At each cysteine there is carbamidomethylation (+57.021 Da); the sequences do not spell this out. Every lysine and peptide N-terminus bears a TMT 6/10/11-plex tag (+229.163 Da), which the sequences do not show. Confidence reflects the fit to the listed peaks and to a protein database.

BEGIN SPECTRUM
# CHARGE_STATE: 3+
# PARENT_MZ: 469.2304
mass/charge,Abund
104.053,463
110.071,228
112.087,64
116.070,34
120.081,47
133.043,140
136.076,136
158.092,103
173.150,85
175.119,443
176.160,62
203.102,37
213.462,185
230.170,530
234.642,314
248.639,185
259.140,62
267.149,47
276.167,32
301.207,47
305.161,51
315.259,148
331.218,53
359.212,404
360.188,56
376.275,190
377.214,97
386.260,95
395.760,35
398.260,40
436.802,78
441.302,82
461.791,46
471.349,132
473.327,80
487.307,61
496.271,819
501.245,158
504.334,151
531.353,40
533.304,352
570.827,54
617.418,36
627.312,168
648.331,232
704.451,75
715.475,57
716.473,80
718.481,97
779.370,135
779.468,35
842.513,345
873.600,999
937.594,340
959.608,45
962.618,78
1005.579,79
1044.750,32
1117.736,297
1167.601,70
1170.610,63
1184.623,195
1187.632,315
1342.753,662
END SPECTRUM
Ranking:
- EHMMDGVTTR (prob. 99%)
Molecular formula: C54[13C]4H97N16[15N]O19S2 | Theoretical neutral mass: 1404.6693 Da | Matched intensity: 41% | Bonds covered: 8 of 9 | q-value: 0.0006 | Protein: Protein kinase C alpha type (PRKCA, P17252) | Protein positions: 487-496 | Species: Homo sapiens | Precursor neutral mass: 1404.669 Da | Residues the ladder does not order: G6-V7
Fragment annotation: {"496.271": "b2", "230.170": "intact tag", "104.053": "imm M", "175.119": "y1", "359.212": "b1", "533.304": "y5", "648.331": "y6", "110.071": "imm H", "248.639": "b2++", "627.312": "b3", "779.370": "y7", "158.092": "y1-NH3", "377.214": "y3", "112.087": "imm R-NH3", "259.140": "y2-NH3", "360.188": "y3-NH3", "331.218": "a1", "276.167": "y2"}

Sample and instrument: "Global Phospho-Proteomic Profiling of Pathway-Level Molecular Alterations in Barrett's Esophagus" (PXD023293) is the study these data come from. The material is from Homo sapiens. The sample: material: esophageal biopsy; multiplexed: Barrett's esophagus, paired adjacent normal and non-Barrett's control biopsies. Enzymatic digestion was performed using trypsin. MS/MS acquired on Q Exactive HF-X. Fragment peaks have been charge-reduced to 1+ wherever their charge could be determined.